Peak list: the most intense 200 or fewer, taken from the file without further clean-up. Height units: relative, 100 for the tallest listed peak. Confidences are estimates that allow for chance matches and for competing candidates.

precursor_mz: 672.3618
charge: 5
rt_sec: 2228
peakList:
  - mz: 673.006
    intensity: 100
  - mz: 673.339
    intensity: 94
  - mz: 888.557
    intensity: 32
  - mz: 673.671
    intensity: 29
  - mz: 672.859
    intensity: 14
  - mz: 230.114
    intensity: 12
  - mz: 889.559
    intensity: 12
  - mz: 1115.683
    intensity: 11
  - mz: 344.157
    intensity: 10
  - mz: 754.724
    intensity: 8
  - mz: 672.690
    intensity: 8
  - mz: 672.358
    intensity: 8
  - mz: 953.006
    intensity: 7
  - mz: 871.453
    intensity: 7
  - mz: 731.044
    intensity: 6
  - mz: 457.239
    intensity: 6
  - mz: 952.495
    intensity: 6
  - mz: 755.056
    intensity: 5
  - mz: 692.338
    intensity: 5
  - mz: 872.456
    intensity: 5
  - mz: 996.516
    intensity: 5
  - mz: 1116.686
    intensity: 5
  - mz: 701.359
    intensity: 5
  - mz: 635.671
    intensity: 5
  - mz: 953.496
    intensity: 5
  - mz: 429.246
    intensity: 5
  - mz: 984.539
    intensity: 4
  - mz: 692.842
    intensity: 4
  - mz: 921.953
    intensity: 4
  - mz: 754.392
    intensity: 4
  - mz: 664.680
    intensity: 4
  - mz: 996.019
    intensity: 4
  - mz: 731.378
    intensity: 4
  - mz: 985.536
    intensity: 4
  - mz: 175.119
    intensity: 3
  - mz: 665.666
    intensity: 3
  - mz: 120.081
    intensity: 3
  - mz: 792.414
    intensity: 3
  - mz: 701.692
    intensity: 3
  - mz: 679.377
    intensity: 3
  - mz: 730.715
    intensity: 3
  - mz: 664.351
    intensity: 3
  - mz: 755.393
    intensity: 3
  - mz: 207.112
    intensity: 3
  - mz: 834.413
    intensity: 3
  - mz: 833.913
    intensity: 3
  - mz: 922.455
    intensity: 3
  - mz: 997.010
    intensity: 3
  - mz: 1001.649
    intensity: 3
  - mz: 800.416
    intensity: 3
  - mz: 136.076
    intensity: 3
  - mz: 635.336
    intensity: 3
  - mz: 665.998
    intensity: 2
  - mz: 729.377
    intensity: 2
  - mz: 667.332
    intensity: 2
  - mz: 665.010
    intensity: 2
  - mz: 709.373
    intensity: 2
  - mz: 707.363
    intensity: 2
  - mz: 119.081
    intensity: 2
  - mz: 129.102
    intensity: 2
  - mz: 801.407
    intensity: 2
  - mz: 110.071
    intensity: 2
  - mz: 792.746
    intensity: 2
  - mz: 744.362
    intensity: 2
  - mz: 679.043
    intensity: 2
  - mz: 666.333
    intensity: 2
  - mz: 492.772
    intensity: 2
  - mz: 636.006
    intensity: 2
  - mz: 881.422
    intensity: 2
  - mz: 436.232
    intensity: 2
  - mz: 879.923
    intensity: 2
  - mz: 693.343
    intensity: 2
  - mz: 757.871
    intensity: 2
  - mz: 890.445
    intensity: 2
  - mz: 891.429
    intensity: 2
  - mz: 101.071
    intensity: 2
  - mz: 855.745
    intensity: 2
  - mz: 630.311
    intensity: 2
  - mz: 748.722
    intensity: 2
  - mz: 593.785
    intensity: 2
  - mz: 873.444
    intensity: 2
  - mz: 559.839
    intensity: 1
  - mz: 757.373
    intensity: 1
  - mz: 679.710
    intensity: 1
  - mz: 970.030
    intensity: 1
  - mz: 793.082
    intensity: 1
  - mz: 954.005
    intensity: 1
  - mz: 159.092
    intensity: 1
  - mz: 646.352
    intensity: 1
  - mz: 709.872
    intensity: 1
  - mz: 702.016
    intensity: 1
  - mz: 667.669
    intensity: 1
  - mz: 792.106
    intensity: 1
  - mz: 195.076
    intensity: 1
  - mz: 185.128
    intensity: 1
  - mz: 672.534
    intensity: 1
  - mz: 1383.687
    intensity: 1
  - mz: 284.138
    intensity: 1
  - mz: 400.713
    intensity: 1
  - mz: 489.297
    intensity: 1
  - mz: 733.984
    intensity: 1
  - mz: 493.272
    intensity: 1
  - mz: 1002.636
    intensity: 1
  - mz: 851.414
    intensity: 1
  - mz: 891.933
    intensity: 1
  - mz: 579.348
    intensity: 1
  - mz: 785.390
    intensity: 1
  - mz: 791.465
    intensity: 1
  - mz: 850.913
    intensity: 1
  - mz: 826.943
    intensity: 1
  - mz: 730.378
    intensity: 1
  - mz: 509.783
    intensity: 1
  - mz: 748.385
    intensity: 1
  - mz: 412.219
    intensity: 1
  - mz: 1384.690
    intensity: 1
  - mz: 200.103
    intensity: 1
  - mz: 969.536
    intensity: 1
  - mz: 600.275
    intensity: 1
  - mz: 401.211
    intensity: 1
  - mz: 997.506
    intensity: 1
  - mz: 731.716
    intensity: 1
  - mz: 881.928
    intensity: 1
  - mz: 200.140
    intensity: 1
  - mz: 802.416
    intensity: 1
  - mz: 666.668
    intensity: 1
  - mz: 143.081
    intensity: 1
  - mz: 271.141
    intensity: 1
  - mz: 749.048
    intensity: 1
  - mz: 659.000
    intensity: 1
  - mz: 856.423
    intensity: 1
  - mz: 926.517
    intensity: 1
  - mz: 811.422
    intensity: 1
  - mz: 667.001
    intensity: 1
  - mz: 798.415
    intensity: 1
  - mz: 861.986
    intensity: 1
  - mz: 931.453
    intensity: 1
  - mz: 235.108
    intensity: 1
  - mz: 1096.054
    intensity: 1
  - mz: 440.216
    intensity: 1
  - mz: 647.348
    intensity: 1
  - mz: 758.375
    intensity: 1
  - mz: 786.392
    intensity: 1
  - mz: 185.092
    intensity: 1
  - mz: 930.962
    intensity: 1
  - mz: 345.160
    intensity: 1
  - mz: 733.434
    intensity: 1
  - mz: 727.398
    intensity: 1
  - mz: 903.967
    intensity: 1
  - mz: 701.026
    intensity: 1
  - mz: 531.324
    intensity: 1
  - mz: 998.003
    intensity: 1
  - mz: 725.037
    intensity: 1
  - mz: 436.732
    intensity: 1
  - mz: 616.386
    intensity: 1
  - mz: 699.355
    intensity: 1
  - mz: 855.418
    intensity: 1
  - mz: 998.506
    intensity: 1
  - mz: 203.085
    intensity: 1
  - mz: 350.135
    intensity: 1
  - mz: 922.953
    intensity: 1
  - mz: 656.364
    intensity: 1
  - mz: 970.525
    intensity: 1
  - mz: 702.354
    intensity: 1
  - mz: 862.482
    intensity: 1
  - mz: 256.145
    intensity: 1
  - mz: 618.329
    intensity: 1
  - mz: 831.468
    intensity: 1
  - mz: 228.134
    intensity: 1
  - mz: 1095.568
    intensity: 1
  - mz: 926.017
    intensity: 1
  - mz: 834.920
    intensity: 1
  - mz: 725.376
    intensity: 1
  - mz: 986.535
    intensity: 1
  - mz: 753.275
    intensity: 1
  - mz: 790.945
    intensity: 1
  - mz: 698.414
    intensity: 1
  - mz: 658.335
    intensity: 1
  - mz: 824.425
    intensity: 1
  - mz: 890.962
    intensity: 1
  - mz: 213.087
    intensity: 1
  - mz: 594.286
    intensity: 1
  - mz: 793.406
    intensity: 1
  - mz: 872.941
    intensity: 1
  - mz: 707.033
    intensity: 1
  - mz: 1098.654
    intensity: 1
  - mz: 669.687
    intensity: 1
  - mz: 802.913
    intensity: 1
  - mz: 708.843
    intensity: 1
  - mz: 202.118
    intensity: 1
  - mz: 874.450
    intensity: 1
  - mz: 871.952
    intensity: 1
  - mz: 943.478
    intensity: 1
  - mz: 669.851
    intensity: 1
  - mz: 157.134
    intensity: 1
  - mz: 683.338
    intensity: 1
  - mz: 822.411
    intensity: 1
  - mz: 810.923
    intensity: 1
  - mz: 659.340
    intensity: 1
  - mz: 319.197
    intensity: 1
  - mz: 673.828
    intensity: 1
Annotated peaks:
* 175.119 = y1 +R
* 531.324 = y5
* 646.352 = y6 +D
* 831.468 = y8 +GK
* 618.329 = y11^2 +FEQ
* 810.923 = y14^2 +QKE
* 903.967 = y16^2 +SV
* 952.495 = y17^2 +P
* 635.336 = y17^3
* 996.019 = y18^2 +S
* 664.351 = y18^3
* 707.033 = y19^3 +Q
* 1095.568 = y20^2 +A
* 730.715 = y20^3
* 754.392 = y21^3 +A
* 630.311 = b6
* 729.377 = b7 +V
* 800.416 = b8 +A
* 400.713 = b8^2
* 871.453 = b9 +A
* 436.232 = b9^2
* 984.539 = b10 +L
* 492.772 = b10^2
* 811.422 = b17-17^2
* 672.358 = parent^5
* 271.141 = internal-AAQ
* 412.219 = internal-PSVQ
* 101.071 = Imm-Q
* 120.081 = Imm-F
* 401.211 = b8^2 iso1
* 436.732 = b9^2 iso1
* 493.272 = b10^2 iso1
* 635.671 = y17^3 iso1
* 636.006 = y17^3 iso2
* 664.680 = y18^3 iso1
* 665.010 = y18^3 iso2
* 730.378 = b7 iso1
* 731.044 = y20^3 iso1
* 731.378 = y20^3 iso2
* 731.716 = y20^3 iso3
* 754.724 = y21^3 iso1
* 755.056 = y21^3 iso2
* 755.393 = y21^3 iso3
* 872.456 = b9 iso1
* 985.536 = b10 iso1
* 986.535 = b10 iso2
* 996.516 = y18^2 iso1
* 997.010 = y18^2 iso2
* 997.506 = y18^2 iso3
Proposed peptide: KDVTADVAALLAAQSPSVQKEFEQGKDVGSIR
Estimated probability: 90%
PTMs: none
Elemental formula: C145H241N41O50
Calculated mass: 3356.7576 Da
Precursor error: +4.5 ppm
Share of listed intensity explained: 20%
Backbone bonds with an ion: 17 of 31
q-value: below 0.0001
Residues whose order the peaks leave open: K1-D6, S17-V18, Q19-E21, F22-Q24, G25-K26, V28-I31
Apparently also in the isolation window: TQNIPVIFLTAK, 2+, precursor 672.90. Ions: b2 230.114, y3 319.197, b3 344.157, b4 457.239, y5 579.348, y8 888.557, y10 1115.683

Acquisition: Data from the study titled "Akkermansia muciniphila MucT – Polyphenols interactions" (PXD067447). The origin of the sample is Akkermansia muciniphila ATCC BAA-835. Conditions of this sample: strain: MucT (ATCC BAA-835); material: cells; medium: basal medium; treatment: vehicle control; time: 21 h. The protein sample was treated with trypsin for digestion. The instrument was Orbitrap Exploris 480, and the fragmentation method was HCD.